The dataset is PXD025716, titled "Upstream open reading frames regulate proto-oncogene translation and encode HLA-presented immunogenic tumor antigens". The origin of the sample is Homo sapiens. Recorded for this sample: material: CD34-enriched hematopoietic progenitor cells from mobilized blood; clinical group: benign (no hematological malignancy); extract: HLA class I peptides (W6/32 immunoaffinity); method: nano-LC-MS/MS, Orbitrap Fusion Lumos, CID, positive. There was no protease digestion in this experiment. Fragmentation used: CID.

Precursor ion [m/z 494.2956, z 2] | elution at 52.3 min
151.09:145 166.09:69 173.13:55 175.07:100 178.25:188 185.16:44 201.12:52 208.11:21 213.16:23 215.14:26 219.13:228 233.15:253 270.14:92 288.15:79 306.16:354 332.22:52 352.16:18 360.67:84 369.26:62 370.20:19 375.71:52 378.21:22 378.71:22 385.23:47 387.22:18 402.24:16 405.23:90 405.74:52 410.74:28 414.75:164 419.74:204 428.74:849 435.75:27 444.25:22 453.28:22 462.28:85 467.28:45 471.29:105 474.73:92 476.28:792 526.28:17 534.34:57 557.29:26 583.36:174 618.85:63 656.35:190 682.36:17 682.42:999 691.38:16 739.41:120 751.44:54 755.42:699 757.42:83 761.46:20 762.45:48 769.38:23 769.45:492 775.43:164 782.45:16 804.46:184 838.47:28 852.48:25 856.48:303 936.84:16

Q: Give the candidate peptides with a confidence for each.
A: LVRDVVSSL (99%)

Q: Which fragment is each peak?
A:
175.07,int(SS)
185.16,a2
201.12,y2-H2O
213.16,b2
219.13,y2
288.15,y3-H2O
306.16,y3
369.26,b3
385.23,b7 2+
387.22,y4-H2O
405.23,y4
419.74,b8-H2O 2+
583.36,b5
682.42,b6
751.44,b7-H2O
757.42,y7-H2O
769.45,b7
775.43,y7
856.48,b8

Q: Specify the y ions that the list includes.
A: y2, y3, y4 and y7.

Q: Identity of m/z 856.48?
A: Ion b8 is the peak at m/z 856.48: the first 8 residues (LVRDVVSS), charge 1+.